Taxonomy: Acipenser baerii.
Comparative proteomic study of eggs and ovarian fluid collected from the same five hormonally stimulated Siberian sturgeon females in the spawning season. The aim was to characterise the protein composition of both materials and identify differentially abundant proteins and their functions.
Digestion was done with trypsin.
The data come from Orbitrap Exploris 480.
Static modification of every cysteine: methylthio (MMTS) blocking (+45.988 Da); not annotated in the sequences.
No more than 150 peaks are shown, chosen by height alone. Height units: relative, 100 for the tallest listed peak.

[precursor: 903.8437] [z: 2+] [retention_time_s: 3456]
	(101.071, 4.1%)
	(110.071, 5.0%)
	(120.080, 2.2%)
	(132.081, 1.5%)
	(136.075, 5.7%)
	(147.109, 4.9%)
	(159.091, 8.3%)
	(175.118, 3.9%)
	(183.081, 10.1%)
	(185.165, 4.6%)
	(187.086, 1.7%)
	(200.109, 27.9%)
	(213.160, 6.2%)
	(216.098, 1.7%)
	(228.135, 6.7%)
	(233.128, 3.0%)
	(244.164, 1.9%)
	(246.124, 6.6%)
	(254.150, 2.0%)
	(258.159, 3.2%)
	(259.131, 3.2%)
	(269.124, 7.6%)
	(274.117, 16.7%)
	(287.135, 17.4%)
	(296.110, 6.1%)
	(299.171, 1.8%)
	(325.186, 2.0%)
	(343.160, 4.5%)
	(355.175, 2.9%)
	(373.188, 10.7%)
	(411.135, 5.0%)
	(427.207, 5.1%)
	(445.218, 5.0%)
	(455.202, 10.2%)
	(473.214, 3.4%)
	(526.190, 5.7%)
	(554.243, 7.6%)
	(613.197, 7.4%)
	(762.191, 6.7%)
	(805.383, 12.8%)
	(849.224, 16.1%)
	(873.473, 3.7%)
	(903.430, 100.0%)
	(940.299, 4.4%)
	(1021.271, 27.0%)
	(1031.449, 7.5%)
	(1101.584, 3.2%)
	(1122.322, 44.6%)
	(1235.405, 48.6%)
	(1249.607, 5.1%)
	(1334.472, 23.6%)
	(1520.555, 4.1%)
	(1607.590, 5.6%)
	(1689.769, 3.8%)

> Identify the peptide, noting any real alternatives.
1. AQSWVITGDSCSDDCK (confident, 99%)

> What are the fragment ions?
mz,ion
101.071,imm. Q
159.091,imm. W
185.165,VI-CO internal
213.160,VI internal
216.098,QS internal
246.124,SW-CO internal
269.124,b3-H2O
274.117,SW internal
287.135,b3
296.110,y2
355.175,SWV-H2O internal
373.188,SWV internal
411.135,y3
445.218,a4
455.202,b4-H2O
473.214,b4
613.197,y5
762.191,y6
849.224,y7
1021.271,y9
1122.322,y10
1235.405,y11
1334.472,y12
1520.555,y13
1607.590,y14

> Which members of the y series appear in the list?
y2, y3, y5, y6, y7, y9, y10, y11, y12, y13 and y14.